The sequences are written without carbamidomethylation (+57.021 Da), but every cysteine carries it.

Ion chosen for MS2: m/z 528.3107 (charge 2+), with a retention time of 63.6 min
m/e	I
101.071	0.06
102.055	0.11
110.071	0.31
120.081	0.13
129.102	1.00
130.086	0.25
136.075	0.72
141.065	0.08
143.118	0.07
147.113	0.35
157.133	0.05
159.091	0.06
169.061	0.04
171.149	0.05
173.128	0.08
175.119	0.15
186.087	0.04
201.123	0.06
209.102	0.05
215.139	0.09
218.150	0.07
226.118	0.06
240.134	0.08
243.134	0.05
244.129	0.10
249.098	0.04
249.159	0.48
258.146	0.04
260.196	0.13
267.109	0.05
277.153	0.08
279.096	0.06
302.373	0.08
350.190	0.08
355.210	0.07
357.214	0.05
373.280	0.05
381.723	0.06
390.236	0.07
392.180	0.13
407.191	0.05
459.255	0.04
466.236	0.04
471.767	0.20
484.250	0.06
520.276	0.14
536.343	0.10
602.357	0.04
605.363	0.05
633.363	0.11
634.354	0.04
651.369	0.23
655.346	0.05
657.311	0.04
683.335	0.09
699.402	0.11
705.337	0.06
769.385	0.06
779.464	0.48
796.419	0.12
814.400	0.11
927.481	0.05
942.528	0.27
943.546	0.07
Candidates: {"LYKDYLLK": "confident, 99%"}
Chemical formula: C52H82N10O13
Monoisotopic mass: 1054.6063 Da
Precursor mass error: +0.5 ppm
Intensity explained: 66%
Taxon: Mus musculus
Fragment matches:
129.102  y_1-H2O
130.086  y_1-NH3
136.075  immonium Y
147.113  y_1
244.129  internal-KD
249.159  a_2
260.196  y_2
277.153  b_2
279.096  internal-DY
373.280  y_3
381.723  y_6-NH3++
390.236  y_6++
392.180  internal-DYL
407.191  internal-YKD
471.767  y_7++
520.276  b_4
536.343  y_4
633.363  y_5-H2O
651.369  y_5
655.346  a_5
683.335  b_5
779.464  y_6
796.419  b_6
942.528  y_7
943.546  y_7 M+1

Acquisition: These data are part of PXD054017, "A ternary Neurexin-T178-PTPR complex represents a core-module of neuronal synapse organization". Species listed for the study: Mus musculus and Rattus norvegicus. Conditions of this sample: material: brain membrane fraction; treatment: none (input membranes); method: Q Exactive HF-X, HCD top25. Proteins were subjected to digestion with trypsin. Acquired with HCD fragmentation.